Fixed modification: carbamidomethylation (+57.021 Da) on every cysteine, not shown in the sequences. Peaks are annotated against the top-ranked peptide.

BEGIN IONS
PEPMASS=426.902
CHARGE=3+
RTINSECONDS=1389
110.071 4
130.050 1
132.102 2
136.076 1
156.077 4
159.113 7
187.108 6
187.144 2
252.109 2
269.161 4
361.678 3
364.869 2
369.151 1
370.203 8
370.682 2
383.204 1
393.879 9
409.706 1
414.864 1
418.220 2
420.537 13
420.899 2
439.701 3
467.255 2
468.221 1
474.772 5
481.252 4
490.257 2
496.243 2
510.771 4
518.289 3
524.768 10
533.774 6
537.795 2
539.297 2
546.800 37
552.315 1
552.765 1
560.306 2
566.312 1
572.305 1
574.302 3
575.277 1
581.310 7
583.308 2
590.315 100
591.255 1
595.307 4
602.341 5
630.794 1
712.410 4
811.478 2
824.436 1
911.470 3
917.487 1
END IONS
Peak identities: imm. H at 110.07; y1 at 132.10; a2 at 159.11; b2 at 187.11; y2 at 269.16; y10(3+) at 364.87; SGSH internal at 369.15; y11(3+) at 393.88; p-18(3+) at 420.90; b5 at 468.22; y8(2+) at 474.77; y9(2+) at 518.29; y10-18(2+) at 537.80; y10(2+) at 546.80; b11(2+) at 574.30; y11-18(2+) at 581.31; y11(2+) at 590.32; y6 at 712.41; y7 at 811.48
Proposed peptide: VSGSHVSRSLHL 99%
PTMs: none | Formula: C54H91N19O17 | Calculated monoisotopic mass: 1277.6840 Da | Observed mass: 1277.684 Da | Order not shown by the fragments: S7-L10

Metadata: Recorded for this sample: run type: standard. Fragmentation mode: HCD. Material: synthetic peptides.